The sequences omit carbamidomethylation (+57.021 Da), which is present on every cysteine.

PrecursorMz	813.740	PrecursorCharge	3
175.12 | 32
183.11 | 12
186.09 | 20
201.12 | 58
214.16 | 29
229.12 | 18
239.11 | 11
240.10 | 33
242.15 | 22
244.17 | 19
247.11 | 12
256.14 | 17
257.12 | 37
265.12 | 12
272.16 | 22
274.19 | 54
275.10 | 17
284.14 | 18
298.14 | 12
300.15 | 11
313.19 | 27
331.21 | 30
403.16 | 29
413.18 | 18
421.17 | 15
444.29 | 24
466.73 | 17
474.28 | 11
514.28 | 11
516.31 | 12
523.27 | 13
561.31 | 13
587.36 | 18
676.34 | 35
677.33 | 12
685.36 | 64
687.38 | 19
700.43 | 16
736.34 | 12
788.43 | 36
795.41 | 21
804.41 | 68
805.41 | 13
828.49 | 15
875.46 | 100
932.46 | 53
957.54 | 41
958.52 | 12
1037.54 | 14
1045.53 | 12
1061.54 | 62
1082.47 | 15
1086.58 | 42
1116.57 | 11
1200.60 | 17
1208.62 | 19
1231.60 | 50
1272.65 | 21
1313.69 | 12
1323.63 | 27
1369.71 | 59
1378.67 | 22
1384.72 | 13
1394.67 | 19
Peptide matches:
- RLGFSDQQLADFWSTNEIGVR | confident
Mods: none | Formula: C108H163N31O34 | Theoretical neutral mass: 2438.1979 Da | Neutral mass: 2438.198 Da
Explained peaks:
175.12	y1
214.16	internal QL-CO
242.15	internal QL
257.12	internal QQ
272.16	b5-H2O^2
274.19	y2
300.15	internal LAD
313.19	internal QLA
331.21	y3
444.29	y4
466.73	b8^2
474.28	b4
523.27	b9^2
561.31	b5
676.34	b6
687.38	y6
788.43	y7
875.46	y8
932.46	b8
1045.53	b9
1061.54	y9
1116.57	b10
1208.62	y10
1231.60	b11
1323.63	y11
1378.67	b12
1394.67	y12

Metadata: The biological material was derived from Verticillium dahliae JR2. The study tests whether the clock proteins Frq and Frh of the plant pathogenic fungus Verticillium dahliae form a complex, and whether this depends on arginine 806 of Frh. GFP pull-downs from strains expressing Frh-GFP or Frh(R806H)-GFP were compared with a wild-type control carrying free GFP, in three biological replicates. Sample conditions: strain: JR2; material: mycelium; medium: simulated xylem medium (liquid); time: 2 days. The digest was prepared with trypsin. MS instrument: Q Exactive HF | fragmentation: HCD.